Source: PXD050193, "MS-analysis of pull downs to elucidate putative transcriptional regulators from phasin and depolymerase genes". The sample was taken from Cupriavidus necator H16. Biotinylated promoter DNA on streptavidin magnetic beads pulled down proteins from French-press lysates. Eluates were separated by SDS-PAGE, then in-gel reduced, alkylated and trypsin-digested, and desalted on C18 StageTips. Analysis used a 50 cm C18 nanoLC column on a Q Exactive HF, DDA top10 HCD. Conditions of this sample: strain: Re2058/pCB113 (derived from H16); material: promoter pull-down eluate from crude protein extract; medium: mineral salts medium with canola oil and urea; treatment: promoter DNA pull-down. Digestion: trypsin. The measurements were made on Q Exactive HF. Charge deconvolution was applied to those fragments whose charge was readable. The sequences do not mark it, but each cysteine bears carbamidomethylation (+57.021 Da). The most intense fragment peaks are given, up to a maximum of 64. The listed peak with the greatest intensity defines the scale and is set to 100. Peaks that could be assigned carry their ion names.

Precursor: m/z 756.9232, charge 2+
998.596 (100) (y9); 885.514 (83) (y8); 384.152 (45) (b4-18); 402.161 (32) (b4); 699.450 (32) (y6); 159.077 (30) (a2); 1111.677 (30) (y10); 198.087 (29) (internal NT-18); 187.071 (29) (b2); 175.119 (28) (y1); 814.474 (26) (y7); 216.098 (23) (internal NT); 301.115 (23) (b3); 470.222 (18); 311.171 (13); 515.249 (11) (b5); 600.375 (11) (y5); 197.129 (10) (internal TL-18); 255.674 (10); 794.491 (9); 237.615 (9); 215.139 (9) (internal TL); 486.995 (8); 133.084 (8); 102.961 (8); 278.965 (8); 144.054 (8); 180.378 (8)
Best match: DANTLLADVQALLR - very high
Mods: none; Chemical formula: C65H113N19O22; Precursor mass error: +0.7 ppm; Explained intensity: 84%; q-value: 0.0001; Organism: Cupriavidus necator; Precursor neutral mass: 1511.832 Da; Residues the ladder does not order: D1-A2, Q10-L13